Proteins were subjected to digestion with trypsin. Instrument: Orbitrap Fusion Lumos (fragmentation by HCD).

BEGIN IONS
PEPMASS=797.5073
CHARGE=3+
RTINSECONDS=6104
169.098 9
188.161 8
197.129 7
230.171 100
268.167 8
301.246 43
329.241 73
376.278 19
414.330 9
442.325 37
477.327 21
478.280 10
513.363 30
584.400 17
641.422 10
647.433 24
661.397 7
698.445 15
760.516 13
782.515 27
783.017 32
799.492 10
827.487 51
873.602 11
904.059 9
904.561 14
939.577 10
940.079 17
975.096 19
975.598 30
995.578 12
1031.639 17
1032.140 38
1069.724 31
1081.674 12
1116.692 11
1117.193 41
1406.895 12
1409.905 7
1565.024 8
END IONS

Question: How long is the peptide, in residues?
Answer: A total of 20 residues.

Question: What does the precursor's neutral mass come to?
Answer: The m/z less the proton mass (1.00728), all multiplied by 3, is 2389.500 Da.

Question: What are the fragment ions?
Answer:
y1 +K[TMT6plex]: 376.278
y2 +T: 477.327
y4 +GI: 647.433
y5 +L: 760.516
y6 +L: 873.602
y8 +PV: 1069.724
y13++: 782.515
y16++ +GGE: 904.059
y17++ +A: 939.577
y18++ +A: 975.096
y19++ +I: 1031.639
b1 +[TMT6plex]-V: 329.241
b2 +I: 442.325
b3 +A: 513.363
b4 +A: 584.400
b5 +G: 641.422
b6 +G: 698.445
b7 +E: 827.487
b9 +PA: 995.578
b12++ +VAR: 661.397
a1: 301.246
a2: 414.330
a7: 799.492
int(PA): 169.098
int(PV): 197.129
int(PAV): 268.167
cleaved tag: 230.171
y13++ isotope: 783.017
y16++ isotope: 904.561
y17++ isotope: 940.079
y18++ isotope: 975.598
y19++ isotope: 1032.140

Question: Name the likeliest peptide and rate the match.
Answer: [TMT6plex]-VIAAGGEPAVARPVLLGITK[TMT6plex] (confidence 99%)

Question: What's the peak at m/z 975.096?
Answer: Ion: y18++. m/z: 975.096. Corresponds to the last 18 residues (AAGGEPAVARPVLLGITK), charge 2+.